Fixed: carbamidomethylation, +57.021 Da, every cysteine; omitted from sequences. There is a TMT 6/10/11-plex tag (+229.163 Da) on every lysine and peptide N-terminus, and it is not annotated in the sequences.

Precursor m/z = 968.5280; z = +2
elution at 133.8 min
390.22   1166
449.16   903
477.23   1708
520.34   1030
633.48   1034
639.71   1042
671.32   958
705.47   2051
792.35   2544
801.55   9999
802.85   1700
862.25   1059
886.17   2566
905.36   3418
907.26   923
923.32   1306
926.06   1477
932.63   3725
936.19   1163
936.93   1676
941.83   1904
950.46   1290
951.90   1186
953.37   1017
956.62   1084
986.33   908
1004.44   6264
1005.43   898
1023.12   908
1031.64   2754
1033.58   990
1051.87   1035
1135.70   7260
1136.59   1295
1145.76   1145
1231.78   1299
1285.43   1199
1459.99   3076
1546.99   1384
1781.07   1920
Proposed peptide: CSPMSLVMPALSGK [99%]
PTMs: only the fixed ones; Formula: C78[13C]8H148N18[15N]2O23S3; Calculated monoisotopic mass: 1935.0397 Da; Precursor error: +0.9 ppm; Bond coverage: 9 of 13; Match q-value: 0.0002; Source protein: Small nuclear ribonucleoprotein component (PAPYR_3939, A0ABQ8UKZ9); Observed mass: 1935.041 Da
Peaks accounted for:
| m/z | ion |
|---|---|
| 390.22 | b1 |
| 449.16 | a2 |
| 477.23 | b2 |
| 520.34 | y3 |
| 633.48 | y4 |
| 705.47 | b4 |
| 792.35 | b5 |
| 801.55 | y6 |
| 905.36 | b6 |
| 932.63 | y7 |
| 1004.44 | b7 |
| 1005.43 | b7 13C |
| 1031.64 | y8 |
| 1135.70 | b8 |
| 1136.59 | b8 13C |
| 1231.78 | y10 |
| 1459.99 | y12 |
| 1546.99 | y13 |

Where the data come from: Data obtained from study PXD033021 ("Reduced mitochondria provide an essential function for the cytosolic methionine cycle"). Source species: Paratrimastix pyriformis. Recorded for this sample: material: cells; tmt channels: differential centrifugation subcellular fractions (LOPIT). The enzyme used for digestion was trypsin. MS instrument: Orbitrap Fusion | fragmentation: CID. Fragment masses are of low resolution, good to about 0.5 m/z.